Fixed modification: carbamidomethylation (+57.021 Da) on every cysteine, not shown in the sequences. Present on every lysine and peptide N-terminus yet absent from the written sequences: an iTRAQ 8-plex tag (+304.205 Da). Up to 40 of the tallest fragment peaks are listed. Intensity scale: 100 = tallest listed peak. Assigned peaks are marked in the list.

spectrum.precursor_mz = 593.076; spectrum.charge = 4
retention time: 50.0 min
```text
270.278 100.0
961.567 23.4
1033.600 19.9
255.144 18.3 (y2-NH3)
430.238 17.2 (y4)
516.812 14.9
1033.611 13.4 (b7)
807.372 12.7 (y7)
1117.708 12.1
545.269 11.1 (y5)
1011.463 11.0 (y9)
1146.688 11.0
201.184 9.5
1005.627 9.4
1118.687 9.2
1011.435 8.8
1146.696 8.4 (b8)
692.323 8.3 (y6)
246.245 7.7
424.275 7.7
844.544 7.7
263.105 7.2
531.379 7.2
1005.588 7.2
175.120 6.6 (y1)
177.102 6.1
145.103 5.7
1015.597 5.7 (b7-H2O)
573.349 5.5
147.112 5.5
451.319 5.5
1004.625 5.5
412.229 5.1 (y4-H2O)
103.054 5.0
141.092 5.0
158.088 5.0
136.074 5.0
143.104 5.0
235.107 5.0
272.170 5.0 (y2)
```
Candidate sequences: {"RPFGISALIVGFDFDGTPR": "99%"}
Theoretical neutral mass: 2368.2846 Da
Bond coverage: 9 of 18
Observed mass: 2368.275 Da

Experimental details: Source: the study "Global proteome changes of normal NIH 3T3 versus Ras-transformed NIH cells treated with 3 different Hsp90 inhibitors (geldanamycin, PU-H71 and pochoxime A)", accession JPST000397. Sample origin: Mus musculus. Sample details: material: cultured fibroblast cells; time: 24 h treatment; medium: DMEM with 10% fetal bovine serum; mixed in run: normal NIH-3T3 and Ras-transformed NIH-3T3 cells treated with vehicle (DMSO), geldanamycin, PU-H71 or pochoxime A. Protease for the digest: trypsin. The peptides were measured on TripleTOF 5600.